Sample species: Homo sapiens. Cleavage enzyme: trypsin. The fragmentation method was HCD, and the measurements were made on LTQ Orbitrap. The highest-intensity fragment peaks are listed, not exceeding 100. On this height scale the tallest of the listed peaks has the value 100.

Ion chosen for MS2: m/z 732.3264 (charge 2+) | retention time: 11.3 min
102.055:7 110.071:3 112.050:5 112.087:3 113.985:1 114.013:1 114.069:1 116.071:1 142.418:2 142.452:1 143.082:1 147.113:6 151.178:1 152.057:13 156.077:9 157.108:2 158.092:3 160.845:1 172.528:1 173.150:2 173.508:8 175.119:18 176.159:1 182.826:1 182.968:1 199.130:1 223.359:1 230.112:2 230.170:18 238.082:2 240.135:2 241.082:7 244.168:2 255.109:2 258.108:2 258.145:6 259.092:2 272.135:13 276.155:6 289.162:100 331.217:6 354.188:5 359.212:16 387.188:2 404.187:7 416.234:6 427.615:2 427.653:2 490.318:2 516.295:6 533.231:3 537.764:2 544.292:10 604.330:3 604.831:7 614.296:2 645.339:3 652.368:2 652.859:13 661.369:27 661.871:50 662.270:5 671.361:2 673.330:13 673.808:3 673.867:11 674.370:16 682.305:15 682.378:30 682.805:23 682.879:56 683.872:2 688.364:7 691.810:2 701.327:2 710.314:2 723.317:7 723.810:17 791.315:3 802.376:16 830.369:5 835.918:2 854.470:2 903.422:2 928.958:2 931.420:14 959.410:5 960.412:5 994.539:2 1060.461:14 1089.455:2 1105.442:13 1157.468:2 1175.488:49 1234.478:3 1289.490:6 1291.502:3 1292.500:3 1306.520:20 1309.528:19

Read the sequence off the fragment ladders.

A precursor at m/z 732.3264 with charge 2+ means a neutral mass of 1462.638 Da.

y ladder from the C-terminus, baseline water + proton = 19.018:
y1 175.119: +156.101 = R
y2 289.162: +114.043 = N
y3 404.187: +115.025 = D
y4 533.231: +129.044 = E
y5 662.270: +129.039 = E
y6 791.315: +129.045 = E
y 1105.442: +314.127 = a gap, perhaps Q + W
From the last y ion up to MH+: 358.20 = E with the terminal +229.16

b ions: N-terminus first, starting mass one proton (1.007):
b1 359.212: +358.205 = E with the terminal +229.16
b2 416.234: +57.022 = G
b3 544.292: +128.058 = Q
b4 673.330: +129.038 = E
b5 802.376: +129.046 = E
b6 931.420: +129.044 = E
b7 1060.461: +129.041 = E
b8 1175.488: +115.027 = D
The last b ion falls 270.15 short of MH+ minus water, which corresponds to a gap, perhaps N + R

Match = [TMT6plex]-EGQEEEEDNR, mass (calc.) = 1462.637 Da.

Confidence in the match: 0.99
Peak assignments: 102.055 [imm E]; 112.087 [imm R-NH3]; 157.108 [y1-H2O]; 158.092 [y1-NH3]; 175.119 [y1]; 230.112 [internal-QE-CO]; 230.170 [whole tag]; 241.082 [internal-EE-H2O]; 258.108 [internal-QE]; 259.092 [internal-EE]; 272.135 [y2-NH3]; 289.162 [y2]; 331.217 [a1]; 359.212 [b1]; 404.187 [y3]; 416.234 [b2]; 516.295 [a3]; 533.231 [y4]; 544.292 [b3]; 645.339 [a4]; 662.270 [y5]; 673.330 [b4]; 723.317 [parent-H2O(2+)]; 723.810 [parent-NH3(2+)]; 791.315 [y6]; 802.376 [b5]; 903.422 [a6]; 931.420 [b6]; 1060.461 [b7]; 1105.442 [y9]; 1157.468 [b8-H2O]; 1175.488 [b8]